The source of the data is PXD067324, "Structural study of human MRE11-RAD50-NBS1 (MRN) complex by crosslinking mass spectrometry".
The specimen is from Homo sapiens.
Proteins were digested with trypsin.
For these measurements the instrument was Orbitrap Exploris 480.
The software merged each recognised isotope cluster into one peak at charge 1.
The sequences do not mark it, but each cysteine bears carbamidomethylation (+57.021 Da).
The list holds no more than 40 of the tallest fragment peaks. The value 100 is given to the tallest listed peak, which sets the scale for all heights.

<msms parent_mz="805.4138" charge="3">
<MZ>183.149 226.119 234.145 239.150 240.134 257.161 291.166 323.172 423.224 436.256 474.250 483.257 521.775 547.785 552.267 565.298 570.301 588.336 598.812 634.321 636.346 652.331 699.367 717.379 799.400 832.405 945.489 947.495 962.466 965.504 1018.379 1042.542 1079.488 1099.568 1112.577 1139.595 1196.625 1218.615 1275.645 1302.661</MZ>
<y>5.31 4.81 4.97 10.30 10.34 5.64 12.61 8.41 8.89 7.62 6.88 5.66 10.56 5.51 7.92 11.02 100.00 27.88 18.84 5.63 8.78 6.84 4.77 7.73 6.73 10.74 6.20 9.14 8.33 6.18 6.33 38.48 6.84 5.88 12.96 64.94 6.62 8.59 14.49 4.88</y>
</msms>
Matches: not identified